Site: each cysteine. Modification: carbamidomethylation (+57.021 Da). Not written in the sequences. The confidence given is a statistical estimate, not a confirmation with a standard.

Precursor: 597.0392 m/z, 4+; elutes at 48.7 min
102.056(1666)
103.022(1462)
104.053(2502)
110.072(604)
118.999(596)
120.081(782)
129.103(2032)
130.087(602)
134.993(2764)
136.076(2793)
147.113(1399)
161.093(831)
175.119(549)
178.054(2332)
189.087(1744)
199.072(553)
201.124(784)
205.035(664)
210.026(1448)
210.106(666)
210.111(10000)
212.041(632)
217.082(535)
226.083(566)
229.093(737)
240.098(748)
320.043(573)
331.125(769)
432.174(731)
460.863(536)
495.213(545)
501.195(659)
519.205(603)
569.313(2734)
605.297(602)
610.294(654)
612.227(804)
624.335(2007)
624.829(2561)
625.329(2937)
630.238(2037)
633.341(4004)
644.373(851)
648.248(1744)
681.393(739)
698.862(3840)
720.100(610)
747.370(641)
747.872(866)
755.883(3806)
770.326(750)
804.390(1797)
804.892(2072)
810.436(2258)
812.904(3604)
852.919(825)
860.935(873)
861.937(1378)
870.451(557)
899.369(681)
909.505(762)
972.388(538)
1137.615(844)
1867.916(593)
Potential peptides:
1. TSQN[+0.9840]SELNNMQDLVEDYKKK (0.55)
2. TSQ[+0.9840]NSELNNMQDLVEDYKKK (0.40)
Species: Homo sapiens
Observed mass: 2384.128 Da
Fragment annotation for the leading candidate: immonium E (102.06), immonium M (104.05), y1-H2O (129.10), y1-NH3 (130.09), immonium Y (136.08), y1 (147.11), a2 (161.09), b2 (189.09), internal-SE-H2O (199.07), internal-SE (217.08), internal-NN (229.09), internal-SQN[+0.9840] (331.13), b4 (432.17), b5-H2O (501.20), b5 (519.21), y9++ (569.31), y10-H2O++ (624.34), y10-NH3++ (624.83), y10-NH3++ isotope (625.33), b6-H2O (630.24), y10++ (633.34), b6 (648.25), y5 (681.39), y11++ (698.86), y12-NH3++ (747.37), y12-NH3++ isotope (747.87), y12++ (755.88), y13-NH3++ (804.39), y13-NH3++ isotope (804.89), y6 (810.44), y13++ (812.90), y14-NH3++ (860.94), y7 (909.51), b9-NH3 (972.39), y9 (1137.62)

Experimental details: Sample: Homo sapiens. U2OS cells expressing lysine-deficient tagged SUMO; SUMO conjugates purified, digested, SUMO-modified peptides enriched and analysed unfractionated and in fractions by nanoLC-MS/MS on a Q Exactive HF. The sample: strain: U2OS; material: cells; method: Q Exactive HF; fraction: F2. The sample was digested using trypsin. Fragmentation was carried out by HCD.